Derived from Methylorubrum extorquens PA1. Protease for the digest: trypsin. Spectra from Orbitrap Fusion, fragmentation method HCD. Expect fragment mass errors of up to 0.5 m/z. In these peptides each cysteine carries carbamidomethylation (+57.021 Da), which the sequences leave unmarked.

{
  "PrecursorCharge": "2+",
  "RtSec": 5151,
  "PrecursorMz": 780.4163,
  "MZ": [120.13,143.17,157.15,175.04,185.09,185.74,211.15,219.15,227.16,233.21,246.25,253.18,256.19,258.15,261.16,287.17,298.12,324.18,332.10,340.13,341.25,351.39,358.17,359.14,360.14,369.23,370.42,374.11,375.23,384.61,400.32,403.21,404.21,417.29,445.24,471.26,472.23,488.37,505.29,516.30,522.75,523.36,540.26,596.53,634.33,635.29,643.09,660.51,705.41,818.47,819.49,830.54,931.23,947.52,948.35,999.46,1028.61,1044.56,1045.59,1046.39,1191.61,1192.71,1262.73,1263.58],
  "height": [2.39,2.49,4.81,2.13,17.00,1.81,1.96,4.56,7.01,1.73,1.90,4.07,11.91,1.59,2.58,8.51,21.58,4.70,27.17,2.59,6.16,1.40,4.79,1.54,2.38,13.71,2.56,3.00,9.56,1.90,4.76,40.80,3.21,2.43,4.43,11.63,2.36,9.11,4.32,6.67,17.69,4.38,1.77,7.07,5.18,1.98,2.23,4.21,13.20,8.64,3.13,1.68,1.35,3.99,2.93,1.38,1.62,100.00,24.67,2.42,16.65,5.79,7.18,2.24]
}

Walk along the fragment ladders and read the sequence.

The precursor appears at m/z 780.4163 with charge 2+; its neutral mass is 1558.818 Da.

y series, read from the C-terminus, starting from water plus a proton (19.018):
y1 175.04: +156.02 = R
y2 246.25: +71.21 = A
y3 374.11: +127.86 = K/Q
y4 505.29: +131.18 = M
y5 634.33: +129.04 = E
y6 705.41: +71.08 = A
y7 818.47: +113.06 = L/I
y8 947.52: +129.05 = E
y9 1044.56: +97.04 = P
y10 1191.61: +147.05 = F
y11 1262.73: +71.12 = A
Gap between the last y ion and the whole peptide (MH+): 297.10 = a gap that may be C(+57.02) + H (this step gives no order)

b series, read from the N-terminus, starting from a proton (1.007):
b2 185.09: +184.08 = a gap that may be A + L/I, or P + S (this step gives no order)
b3 298.12: +113.03 = L/I
b4 369.23: +71.11 = A
b5 516.30: +147.07 = F

Combined: (184.08 Da)LAFPELAEM(K/Q)AR. These steps give only the mass of each gap. Any L could be I.

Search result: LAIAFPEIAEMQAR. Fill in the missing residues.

LA accounts for the 184.08 gap (calc. 184.121).
Total: 1558.818 Da calculated, 1558.818 Da from the precursor.

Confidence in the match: 0.99
Peak labels:
175.04,y1
246.25,y2
374.11,y3
505.29,y4
634.33,y5
705.41,y6
818.47,y7
947.52,y8
1044.56,y9
522.75,y9++
1191.61,y10
1262.73,y11
185.09,b2
298.12,b3
369.23,b4
516.30,b5
341.25,a4
488.37,a5
120.13,immonium F
370.42,b4 isotope
635.29,y5 isotope
819.49,y7 isotope
948.35,y8 isotope
1045.59,y9 isotope
1192.71,y10 isotope
1263.58,y11 isotope